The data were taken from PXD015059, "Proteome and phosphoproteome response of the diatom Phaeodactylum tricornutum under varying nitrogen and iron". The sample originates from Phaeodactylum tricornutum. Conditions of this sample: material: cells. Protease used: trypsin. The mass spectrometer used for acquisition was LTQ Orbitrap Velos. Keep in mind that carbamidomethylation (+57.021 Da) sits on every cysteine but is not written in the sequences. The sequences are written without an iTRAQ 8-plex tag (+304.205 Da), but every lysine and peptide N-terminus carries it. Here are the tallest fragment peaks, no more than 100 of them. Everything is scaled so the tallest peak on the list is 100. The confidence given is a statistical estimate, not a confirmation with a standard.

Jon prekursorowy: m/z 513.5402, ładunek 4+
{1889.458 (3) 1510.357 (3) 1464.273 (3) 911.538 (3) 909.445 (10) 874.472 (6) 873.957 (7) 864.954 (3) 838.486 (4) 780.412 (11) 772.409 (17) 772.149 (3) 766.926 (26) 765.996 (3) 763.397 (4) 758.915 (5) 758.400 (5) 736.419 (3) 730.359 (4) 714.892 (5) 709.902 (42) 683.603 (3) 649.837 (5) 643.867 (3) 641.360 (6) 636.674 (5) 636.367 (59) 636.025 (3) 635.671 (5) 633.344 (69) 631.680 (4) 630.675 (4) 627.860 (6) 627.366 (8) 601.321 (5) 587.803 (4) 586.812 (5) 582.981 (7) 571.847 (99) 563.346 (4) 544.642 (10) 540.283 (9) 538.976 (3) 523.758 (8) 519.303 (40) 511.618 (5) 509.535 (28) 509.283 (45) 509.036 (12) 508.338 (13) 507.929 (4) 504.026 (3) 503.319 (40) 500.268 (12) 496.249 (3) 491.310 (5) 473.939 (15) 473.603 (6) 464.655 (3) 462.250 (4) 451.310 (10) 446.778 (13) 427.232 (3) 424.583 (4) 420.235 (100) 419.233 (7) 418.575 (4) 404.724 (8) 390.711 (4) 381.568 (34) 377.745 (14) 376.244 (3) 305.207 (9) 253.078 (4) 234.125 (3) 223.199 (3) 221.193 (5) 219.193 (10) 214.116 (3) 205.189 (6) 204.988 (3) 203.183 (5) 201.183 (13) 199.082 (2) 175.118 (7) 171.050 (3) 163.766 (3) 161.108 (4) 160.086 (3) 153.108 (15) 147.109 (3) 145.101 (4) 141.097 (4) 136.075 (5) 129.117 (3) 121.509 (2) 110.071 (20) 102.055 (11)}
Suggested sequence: DVNFEHIRVEGK
How sure: 99%
Mods: only the fixed ones | Theoretical neutral mass: 2050.1421 Da | Precursor error: -5.1 ppm | Matched intensity: 70% | Bonds covered: 9 of 11 | Protein's organism: Phaeodactylum tricornutum | Measured neutral mass: 2050.132 Da | Order not fixed by the main ion series: R8-E10
Annotated peaks: 451.310 [y1] | 508.338 [y2] | 446.778 [y5^2+] | 503.319 [y6^2+] | 571.847 [y7^2+] | 381.568 [y7^3+] | 636.367 [y8^2+] | 424.583 [y8^3+] | 709.902 [y9^2+] | 473.603 [y9^3+] | 766.926 [y10^2+] | 511.618 [y10^3+] | 544.642 [y11^3+] | 420.235 [b1] | 519.303 [b2] | 633.344 [b3] | 780.412 [b4] | 909.445 [b5] | 523.758 [b6^2+] | 772.409 [b10^2+] | 563.346 [y7-17^2+] | 627.366 [y8-18^2+] | 627.860 [y8-17^2+] | 758.400 [y10-17^2+] | 763.397 [b4-17] | 649.837 [b8-17^2+] | 491.310 [a2] | 509.036 [precursor-18^4+] | 509.283 [precursor-17^4+] | 214.116 [int(VN)] | 102.055 [imm. E] | 110.071 [imm. H] | 509.535 [precursor-17^4+ iso1]